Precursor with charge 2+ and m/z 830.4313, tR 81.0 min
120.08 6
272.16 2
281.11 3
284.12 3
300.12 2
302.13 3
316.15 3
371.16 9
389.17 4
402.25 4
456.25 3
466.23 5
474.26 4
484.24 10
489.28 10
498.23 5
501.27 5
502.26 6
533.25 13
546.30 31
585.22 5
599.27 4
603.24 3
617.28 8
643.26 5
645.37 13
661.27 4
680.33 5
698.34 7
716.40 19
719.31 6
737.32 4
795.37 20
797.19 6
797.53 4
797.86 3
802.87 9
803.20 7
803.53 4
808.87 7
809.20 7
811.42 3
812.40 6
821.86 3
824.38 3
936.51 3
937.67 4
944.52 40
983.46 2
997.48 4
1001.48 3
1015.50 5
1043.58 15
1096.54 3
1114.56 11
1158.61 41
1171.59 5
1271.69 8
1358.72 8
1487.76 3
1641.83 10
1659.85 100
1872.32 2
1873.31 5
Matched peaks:
402.25: y3 +NIR
489.28: y4 +S
546.30: y5 +G
645.37: y6 +V
716.40: y7 +A
944.52: y9 +LD
1043.58: y10 +V
1158.61: y11 +D
1271.69: y12 +I
1358.72: y13 +S
1487.76: y14 +E
302.13: b3 +ATE
389.17: b4 +S
502.26: b5 +I
617.28: b6 +D
1015.50: b10
1114.56: b11 +V
1171.59: b12 +G
284.12: b3-H2O
371.16: b4-H2O
484.24: b5-H2O
599.27: b6-H2O
698.34: b7-H2O
811.42: b8-H2O
997.48: b10-H2O
1096.54: b11-H2O
1659.85: parent
316.15: int(SID)
Proposed peptide: ATESIDVLDAVGSNIR (99%)
Mods: none
Calculated mass: 1658.8475 Da
Precursor error: +0.3 ppm
Stretches of unproven order: A1-T2, L8-D9, N14-R16

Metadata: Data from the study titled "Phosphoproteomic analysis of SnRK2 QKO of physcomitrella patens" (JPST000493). Phosphopeptide analysis by LC-MS/MS on a TripleTOF 5600; identification with Mascot and label-free quantification with Skyline. Sample details: organism: Physcomitrella patens. The protease used was trypsin. Acquisition instrument: TripleTOF 5600.